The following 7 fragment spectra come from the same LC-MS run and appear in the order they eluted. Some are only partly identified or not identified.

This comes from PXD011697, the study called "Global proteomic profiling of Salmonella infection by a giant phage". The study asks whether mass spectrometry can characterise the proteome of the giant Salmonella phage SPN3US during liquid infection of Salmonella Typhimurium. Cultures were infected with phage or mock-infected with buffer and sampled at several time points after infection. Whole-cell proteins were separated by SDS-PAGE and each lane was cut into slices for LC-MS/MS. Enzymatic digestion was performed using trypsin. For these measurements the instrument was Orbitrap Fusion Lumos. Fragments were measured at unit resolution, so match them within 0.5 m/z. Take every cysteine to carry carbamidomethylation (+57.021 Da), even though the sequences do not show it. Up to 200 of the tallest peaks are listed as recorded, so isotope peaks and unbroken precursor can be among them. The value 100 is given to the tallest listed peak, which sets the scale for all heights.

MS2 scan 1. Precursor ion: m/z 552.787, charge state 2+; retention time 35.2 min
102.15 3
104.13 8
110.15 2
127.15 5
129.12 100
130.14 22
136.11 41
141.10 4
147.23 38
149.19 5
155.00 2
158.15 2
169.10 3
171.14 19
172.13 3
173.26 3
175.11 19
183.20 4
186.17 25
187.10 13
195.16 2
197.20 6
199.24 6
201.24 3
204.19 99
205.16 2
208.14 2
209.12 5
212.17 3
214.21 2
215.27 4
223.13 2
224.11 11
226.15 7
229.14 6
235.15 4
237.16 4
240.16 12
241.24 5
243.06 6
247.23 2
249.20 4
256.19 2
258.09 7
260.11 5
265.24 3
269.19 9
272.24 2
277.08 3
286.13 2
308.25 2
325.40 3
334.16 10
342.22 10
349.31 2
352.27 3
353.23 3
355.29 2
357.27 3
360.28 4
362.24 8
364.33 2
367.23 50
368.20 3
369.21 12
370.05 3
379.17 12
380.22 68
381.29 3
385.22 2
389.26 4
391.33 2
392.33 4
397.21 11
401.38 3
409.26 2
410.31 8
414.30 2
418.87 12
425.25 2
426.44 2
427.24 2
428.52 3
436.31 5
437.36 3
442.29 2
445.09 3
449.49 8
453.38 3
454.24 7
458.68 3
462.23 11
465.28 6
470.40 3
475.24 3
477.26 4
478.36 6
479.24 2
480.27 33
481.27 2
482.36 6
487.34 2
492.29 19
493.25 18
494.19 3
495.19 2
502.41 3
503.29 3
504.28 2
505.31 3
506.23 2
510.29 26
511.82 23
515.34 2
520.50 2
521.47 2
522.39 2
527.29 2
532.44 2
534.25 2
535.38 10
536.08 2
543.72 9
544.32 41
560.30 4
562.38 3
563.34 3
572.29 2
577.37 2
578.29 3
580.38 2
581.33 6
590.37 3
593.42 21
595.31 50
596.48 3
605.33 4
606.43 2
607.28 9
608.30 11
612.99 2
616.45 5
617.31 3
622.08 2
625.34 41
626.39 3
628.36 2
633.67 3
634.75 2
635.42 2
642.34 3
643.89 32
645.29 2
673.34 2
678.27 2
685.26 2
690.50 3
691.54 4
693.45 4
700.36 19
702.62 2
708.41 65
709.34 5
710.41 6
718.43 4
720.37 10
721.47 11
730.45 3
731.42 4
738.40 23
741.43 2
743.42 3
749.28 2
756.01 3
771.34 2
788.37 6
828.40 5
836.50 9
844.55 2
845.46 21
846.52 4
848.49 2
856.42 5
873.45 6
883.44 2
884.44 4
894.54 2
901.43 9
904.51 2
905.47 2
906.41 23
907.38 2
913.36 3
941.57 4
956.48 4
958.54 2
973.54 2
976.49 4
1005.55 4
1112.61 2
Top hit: N[Ammonia-loss]GNKLDLYGK (prob. 0.35); alternatively NGN[Ammonia-loss]KLDLYGK (prob. 0.35); alternatively anything else (prob. 0.30)
Interpreted peaks (first sequence): 127.15: a2; 129.12: y1-H2O; 136.11: Imm-Y; 147.23: y1; 186.17: y2-H2O; 204.19: y2; 269.19: b3; 367.23: y3; 368.20: y3 isotope; 369.21: a4; 379.17: b4-H2O; 380.22: b4-NH3; 381.29: b4-NH3 isotope; 397.21: b4; 418.87: y7++; 462.23: y4-H2O; 480.27: y4; 481.27: y4 isotope; 492.29: b5-H2O; 510.29: b5; 543.72: parent-H2O++; 578.29: y5-NH3; 595.31: y5; 596.48: y5 isotope; 607.28: b6-H2O; 608.30: b6-NH3; 625.34: b6; 626.39: b6 isotope; 708.41: y6; 709.34: y6 isotope; 720.37: b7-H2O; 721.47: b7-NH3; 738.40: b7; 836.50: y7; 884.44: b8-NH3; 901.43: b8; 958.54: b9

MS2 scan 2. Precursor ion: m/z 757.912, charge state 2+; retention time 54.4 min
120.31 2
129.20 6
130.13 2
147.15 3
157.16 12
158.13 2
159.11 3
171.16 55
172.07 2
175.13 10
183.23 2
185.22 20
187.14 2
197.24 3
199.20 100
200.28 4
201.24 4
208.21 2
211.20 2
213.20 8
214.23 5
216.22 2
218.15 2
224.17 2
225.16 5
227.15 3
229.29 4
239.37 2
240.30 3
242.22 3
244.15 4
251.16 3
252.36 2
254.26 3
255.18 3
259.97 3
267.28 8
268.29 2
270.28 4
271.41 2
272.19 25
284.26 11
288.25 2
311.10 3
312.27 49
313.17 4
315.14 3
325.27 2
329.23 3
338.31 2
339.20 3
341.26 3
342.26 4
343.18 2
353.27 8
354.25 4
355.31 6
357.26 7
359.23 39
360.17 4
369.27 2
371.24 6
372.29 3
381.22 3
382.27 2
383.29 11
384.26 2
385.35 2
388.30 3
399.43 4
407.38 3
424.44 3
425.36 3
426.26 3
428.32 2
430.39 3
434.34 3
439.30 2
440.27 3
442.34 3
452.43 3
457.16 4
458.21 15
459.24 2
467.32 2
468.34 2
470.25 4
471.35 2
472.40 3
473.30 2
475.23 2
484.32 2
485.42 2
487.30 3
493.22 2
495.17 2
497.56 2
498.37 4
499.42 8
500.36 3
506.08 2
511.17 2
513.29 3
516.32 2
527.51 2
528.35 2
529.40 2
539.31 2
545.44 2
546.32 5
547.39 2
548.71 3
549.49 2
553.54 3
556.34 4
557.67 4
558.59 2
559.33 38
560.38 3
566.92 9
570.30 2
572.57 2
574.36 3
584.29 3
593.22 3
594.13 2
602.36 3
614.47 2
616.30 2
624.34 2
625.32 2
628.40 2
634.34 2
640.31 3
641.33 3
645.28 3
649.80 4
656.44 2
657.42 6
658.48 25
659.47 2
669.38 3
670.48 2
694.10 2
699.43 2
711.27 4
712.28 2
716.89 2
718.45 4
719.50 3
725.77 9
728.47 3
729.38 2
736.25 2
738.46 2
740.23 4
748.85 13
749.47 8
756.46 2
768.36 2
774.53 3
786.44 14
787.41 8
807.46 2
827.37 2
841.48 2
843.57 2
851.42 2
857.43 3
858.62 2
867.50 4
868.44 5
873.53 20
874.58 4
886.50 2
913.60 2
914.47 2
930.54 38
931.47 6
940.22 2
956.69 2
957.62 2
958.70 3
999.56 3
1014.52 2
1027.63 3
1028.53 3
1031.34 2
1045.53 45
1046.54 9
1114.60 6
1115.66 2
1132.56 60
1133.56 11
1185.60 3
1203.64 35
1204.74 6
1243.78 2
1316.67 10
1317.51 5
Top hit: VVLASN[Deamidated]GSQVTVSPR (prob. 0.98)
PTMs: deamidation on N6 | Matched intensity: 60% | Bonds covered: 13 of 14
Interpreted peaks: 157.16: y1-H2O; 171.16: a2; 175.13: y1; 199.20: b2; 272.19: y2; 284.26: a3; 312.27: b3; 355.31: a4; 359.23: y3; 360.17: y3 isotope; 383.29: b4; 384.26: b4 isotope; 440.27: y4-H2O; 442.34: a5; 458.21: y4; 459.24: y4 isotope; 470.25: b5; 559.33: y5; 560.38: y5 isotope; 566.92: y11++; 624.34: b7-H2O; 641.33: y6-NH3; 658.48: y6; 659.47: y6 isotope; 748.85: parent-H2O++; 786.44: y7; 787.41: y7 isotope; 857.43: b9; 873.53: y8; 874.58: y8 isotope; 930.54: y9; 931.47: y9 isotope; 1045.53: y10; 1046.54: y10 isotope; 1114.60: y11-H2O; 1115.66: y11-H2O isotope; 1132.56: y11; 1133.56: y11 isotope; 1185.60: y12-H2O; 1203.64: y12; 1204.74: y12 isotope; 1316.67: y13; 1317.51: y13 isotope

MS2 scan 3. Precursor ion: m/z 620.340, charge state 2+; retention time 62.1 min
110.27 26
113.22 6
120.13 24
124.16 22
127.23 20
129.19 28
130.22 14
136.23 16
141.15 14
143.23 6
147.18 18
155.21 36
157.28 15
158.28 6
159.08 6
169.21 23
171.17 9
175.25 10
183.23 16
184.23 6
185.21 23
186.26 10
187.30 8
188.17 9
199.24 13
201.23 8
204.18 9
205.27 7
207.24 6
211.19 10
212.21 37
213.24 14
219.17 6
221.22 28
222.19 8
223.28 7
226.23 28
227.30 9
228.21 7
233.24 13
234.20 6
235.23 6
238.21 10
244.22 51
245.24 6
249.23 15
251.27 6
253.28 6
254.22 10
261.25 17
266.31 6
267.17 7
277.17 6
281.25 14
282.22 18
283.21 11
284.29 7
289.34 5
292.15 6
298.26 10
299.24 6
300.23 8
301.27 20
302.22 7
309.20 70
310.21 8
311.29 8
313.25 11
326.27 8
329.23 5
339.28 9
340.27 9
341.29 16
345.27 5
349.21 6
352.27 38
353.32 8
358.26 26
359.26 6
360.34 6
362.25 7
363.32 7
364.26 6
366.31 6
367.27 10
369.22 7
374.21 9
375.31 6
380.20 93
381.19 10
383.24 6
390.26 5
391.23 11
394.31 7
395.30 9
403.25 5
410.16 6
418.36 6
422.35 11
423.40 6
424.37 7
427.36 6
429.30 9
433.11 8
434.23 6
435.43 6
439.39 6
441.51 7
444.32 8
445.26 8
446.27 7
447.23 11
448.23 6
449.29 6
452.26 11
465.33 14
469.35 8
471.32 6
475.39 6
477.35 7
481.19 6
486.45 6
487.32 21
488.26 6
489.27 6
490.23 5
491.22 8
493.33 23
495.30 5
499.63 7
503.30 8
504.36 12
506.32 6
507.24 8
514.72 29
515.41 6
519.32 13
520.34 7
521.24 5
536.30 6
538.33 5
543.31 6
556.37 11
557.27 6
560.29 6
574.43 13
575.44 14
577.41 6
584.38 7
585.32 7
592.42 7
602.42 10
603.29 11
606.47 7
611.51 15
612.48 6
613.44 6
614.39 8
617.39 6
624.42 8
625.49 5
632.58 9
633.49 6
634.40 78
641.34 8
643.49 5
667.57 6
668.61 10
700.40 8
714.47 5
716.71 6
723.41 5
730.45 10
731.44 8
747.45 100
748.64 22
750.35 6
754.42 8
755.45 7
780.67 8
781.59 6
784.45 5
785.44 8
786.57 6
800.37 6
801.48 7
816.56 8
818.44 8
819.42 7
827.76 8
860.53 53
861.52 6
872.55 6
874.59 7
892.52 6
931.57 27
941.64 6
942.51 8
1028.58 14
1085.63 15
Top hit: [Delta:H(2)C(2)]-AGGPALLFENPK (prob. 0.90)
PTMs: an acetaldehyde adduct on the N-terminus | Matched intensity: 39% | Bonds covered: 10 of 11
Interpreted peaks: 120.13: Imm-F; 127.23: a2; 129.19: y1-H2O; 147.18: y1; 155.21: b2; 212.21: b3; 226.23: y2-H2O; 244.22: y2; 281.25: a4; 309.20: b4; 352.27: a5; 358.26: y3; 359.26: y3 isotope; 362.25: b5-H2O; 374.21: y6++; 380.20: b5; 381.19: b5 isotope; 487.32: y4; 488.26: y4 isotope; 493.33: b6; 606.47: b7; 611.51: parent-H2O++; 617.39: y5-NH3; 634.40: y5; 730.45: y6-NH3; 747.45: y6; 748.64: y6 isotope; 860.53: y7; 861.52: y7 isotope; 931.57: y8; 1028.58: y9; 1085.63: y10

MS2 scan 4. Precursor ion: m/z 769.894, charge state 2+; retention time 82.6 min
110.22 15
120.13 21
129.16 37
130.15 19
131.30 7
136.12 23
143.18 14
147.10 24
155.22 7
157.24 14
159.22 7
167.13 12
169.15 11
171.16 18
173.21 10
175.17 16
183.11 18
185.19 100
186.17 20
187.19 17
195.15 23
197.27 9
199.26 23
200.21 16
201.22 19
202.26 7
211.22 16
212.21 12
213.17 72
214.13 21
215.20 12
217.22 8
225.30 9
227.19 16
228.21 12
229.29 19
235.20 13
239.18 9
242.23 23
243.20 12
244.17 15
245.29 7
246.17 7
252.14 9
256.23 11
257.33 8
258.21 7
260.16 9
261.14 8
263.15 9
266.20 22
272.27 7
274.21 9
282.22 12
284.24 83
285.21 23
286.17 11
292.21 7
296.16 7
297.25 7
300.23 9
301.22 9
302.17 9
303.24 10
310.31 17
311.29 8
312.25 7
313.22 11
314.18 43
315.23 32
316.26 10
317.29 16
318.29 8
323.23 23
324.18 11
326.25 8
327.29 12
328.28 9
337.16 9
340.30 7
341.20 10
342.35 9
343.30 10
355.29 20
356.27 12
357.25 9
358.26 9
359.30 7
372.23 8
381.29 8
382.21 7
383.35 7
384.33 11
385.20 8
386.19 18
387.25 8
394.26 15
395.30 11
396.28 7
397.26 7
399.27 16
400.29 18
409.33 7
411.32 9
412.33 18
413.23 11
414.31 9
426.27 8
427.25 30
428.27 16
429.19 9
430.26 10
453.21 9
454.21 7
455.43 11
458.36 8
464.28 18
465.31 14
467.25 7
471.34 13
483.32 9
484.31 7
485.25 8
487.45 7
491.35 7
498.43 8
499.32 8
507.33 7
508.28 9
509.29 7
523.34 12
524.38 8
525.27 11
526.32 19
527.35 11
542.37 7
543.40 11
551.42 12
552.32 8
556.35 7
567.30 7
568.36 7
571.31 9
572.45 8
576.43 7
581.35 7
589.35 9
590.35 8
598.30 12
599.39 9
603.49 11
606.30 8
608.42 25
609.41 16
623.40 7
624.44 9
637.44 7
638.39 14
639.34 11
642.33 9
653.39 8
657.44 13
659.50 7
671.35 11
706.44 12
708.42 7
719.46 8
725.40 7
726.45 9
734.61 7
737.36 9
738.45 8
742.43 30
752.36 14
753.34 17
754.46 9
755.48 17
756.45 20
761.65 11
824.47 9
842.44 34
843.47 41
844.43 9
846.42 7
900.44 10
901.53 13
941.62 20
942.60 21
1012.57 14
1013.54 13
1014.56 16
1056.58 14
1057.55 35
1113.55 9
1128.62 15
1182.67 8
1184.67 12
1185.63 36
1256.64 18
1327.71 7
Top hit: [Acetyl]-GLAAGADVSFGSFGLK (prob. 0.80); alternatively anything else (prob. 0.20)
Interpreted peaks: 120.13: Imm-F; 129.16: y1-H2O; 147.10: y1; 185.19: a2; 195.15: b2-H2O; 213.17: b2; 242.23: y2-H2O; 256.23: a3; 260.16: y2; 266.20: b3-H2O; 284.24: b3; 300.23: y3-NH3; 317.29: y3; 327.29: a4; 337.16: b4-H2O; 355.29: b4; 394.26: b5-H2O; 412.33: b5; 464.28: y4; 483.32: b6; 551.42: y5; 598.30: b7; 608.42: y6; 755.48: y7; 824.47: y8-H2O; 842.44: y8; 941.62: y9; 1056.58: y10; 1057.55: b12-H2O; 1184.67: y12

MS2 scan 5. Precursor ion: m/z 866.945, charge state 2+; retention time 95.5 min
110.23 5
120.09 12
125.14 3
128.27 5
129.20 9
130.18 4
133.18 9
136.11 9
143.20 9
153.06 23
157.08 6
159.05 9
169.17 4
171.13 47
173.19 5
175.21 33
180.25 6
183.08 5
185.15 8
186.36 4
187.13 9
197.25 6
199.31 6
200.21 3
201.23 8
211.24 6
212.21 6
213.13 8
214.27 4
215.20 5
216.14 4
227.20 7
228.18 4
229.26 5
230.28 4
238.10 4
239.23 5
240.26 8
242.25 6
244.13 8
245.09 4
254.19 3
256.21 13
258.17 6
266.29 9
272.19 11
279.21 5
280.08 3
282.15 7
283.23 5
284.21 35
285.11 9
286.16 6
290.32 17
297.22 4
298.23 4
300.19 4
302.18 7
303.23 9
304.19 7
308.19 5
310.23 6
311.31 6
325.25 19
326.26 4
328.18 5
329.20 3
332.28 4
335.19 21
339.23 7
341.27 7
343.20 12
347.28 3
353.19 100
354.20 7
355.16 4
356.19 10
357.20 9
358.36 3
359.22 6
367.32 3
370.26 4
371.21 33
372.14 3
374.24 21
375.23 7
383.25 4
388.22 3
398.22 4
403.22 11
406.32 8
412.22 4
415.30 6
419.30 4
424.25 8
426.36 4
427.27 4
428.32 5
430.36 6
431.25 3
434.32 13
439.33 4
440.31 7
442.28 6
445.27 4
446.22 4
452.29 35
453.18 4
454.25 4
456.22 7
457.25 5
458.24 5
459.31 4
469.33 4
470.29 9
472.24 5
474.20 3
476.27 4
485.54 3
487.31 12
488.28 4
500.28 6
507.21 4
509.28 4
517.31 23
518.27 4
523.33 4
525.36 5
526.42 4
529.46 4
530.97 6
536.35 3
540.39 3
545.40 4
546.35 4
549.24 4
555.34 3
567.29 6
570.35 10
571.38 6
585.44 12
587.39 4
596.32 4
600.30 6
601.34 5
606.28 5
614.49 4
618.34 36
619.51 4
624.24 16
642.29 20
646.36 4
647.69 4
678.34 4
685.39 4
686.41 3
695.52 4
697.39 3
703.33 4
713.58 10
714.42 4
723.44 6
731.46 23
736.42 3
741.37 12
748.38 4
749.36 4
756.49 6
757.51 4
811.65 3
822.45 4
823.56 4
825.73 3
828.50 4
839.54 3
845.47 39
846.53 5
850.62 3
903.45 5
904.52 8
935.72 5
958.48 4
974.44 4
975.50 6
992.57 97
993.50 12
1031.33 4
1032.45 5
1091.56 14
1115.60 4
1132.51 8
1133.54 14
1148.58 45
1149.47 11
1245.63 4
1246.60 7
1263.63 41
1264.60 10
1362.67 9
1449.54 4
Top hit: [Acetyl]-AGLSVDGVFNLTNIDR (prob. 0.75); alternatively anything else (prob. 0.25)
Interpreted peaks: 120.09: Imm-F; 143.20: a2; 153.06: b2-H2O; 171.13: b2; 175.21: y1; 256.21: a3; 266.29: b3-H2O; 272.19: y2-H2O; 284.21: b3; 290.32: y2; 343.20: a4; 353.19: b4-H2O; 354.20: b4-H2O isotope; 371.21: b4; 372.14: b4 isotope; 403.22: y3; 442.28: a5; 452.29: b5-H2O; 453.18: b5-H2O isotope; 470.29: b5; 500.28: y4-NH3; 517.31: y4; 518.27: y4 isotope; 567.29: b6-H2O; 585.44: b6; 600.30: y5-H2O; 618.34: y5; 619.51: y5 isotope; 624.24: b7-H2O; 642.29: b7; 723.44: b8-H2O; 731.46: y6; 741.37: b8; 845.47: y7; 846.53: y7 isotope; 975.50: y8-NH3; 992.57: y8; 993.50: y8 isotope; 1091.56: y9; 1115.60: b11; 1148.58: y10; 1149.47: y10 isotope; 1245.63: y11-H2O; 1246.60: y11-NH3; 1263.63: y11; 1264.60: y11 isotope; 1362.67: y12

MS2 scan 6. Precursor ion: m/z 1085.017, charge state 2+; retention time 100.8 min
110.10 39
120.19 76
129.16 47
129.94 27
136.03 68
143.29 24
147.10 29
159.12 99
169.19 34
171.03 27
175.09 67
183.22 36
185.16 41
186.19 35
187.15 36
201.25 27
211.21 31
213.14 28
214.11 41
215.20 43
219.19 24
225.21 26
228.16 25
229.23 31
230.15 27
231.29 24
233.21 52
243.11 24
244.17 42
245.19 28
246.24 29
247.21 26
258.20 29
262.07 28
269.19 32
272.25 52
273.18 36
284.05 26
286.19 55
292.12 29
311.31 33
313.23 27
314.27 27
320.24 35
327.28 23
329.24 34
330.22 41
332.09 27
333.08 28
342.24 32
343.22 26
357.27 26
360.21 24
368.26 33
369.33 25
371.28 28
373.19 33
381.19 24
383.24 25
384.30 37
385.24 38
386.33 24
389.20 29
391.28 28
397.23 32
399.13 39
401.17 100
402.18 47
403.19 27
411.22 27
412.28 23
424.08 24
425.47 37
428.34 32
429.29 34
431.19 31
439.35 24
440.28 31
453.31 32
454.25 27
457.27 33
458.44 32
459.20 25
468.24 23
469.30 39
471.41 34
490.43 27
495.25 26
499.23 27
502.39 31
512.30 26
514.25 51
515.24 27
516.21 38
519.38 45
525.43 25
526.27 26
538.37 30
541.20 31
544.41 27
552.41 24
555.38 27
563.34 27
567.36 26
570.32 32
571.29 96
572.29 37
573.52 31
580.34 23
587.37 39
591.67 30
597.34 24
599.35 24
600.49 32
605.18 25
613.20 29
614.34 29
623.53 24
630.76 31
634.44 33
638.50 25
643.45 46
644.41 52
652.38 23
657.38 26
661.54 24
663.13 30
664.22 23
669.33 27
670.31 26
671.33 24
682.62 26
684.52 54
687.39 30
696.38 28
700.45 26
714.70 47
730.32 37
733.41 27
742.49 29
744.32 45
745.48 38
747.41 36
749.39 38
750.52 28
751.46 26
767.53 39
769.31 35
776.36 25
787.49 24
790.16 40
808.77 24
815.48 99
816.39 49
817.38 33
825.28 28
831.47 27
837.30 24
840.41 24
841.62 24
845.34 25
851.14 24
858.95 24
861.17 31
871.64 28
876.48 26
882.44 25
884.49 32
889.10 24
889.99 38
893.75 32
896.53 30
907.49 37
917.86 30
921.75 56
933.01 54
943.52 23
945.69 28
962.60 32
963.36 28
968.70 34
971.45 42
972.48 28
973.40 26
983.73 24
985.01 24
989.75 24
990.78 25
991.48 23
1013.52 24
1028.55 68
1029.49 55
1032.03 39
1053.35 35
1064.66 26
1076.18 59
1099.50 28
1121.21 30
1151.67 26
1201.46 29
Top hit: SAIEGWGVCGTTTTFGDPRR selected as M+1 (prob. 0.50); alternatively SALEGWGVCGTTTTFGDPRR selected as M+1 (prob. 0.50)
Interpreted peaks (first sequence): 120.19: Imm-F; 175.09: y1; 244.17: a3; 272.25: b3; 313.23: y2-H2O; 383.24: b4-H2O; 401.17: b4; 428.34: y3; 600.49: y5; 644.41: b6; 747.41: y6; 1151.67: y10

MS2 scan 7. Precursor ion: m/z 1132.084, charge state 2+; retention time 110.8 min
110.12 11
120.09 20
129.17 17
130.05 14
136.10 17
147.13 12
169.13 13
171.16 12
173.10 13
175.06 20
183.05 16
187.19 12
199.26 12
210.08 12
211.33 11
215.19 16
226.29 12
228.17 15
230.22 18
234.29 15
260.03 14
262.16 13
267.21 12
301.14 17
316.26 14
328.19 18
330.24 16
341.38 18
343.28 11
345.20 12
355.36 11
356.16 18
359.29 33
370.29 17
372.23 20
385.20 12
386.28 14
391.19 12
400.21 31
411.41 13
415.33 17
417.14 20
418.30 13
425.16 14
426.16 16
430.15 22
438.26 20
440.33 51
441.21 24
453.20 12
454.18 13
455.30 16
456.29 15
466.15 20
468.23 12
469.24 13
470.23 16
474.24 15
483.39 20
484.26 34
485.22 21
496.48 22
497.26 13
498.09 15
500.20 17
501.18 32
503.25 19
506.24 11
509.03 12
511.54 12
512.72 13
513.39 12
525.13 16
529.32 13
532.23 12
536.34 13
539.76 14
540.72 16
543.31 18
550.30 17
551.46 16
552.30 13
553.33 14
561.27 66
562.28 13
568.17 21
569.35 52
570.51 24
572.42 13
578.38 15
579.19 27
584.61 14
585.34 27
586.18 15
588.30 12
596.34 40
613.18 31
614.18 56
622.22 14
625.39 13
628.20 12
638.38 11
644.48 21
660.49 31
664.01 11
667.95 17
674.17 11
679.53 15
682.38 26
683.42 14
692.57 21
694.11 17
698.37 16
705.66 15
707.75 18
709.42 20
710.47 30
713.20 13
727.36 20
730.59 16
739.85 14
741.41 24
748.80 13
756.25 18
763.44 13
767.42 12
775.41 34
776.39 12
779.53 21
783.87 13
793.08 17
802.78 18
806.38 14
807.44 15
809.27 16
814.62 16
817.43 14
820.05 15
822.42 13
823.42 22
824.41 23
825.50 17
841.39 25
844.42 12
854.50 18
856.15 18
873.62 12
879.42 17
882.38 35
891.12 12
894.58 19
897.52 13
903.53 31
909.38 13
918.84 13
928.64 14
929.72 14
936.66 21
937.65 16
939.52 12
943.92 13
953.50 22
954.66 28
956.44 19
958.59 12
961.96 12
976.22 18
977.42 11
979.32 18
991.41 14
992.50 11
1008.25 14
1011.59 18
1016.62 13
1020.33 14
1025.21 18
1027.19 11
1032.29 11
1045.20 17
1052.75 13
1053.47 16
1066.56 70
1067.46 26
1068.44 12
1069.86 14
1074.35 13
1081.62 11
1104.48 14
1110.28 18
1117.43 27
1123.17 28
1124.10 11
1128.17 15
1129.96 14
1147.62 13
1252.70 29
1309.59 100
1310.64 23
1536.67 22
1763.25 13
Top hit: LTGNN[Deamidated]LLNLGWYQDVSDVLK (prob. 0.60); alternatively LTGN[Deamidated]NLLNLGWYQDVSDVLK (prob. 0.40)
Interpreted peaks (first sequence): 129.17: y1-H2O; 136.10: Imm-Y; 147.13: y1; 187.19: a2; 215.19: b2; 260.03: y2; 359.29: y3; 386.28: b4; 474.24: y4; 484.26: b5-NH3; 501.18: b5; 561.27: y5; 562.28: y5 isotope; 596.34: b6-H2O; 614.18: b6; 660.49: y6; 709.42: b7-H2O; 710.47: b7-NH3; 727.36: b7; 775.41: y7; 776.39: y7 isotope; 823.42: b8-H2O; 824.41: b8-NH3; 841.39: b8; 882.38: y15++; 903.53: y8; 954.66: b9; 1011.59: b10; 1066.56: y9; 1067.46: y9 isotope; 1123.17: parent-H2O++; 1252.70: y10; 1309.59: y11; 1310.64: y11 isotope; 1536.67: y13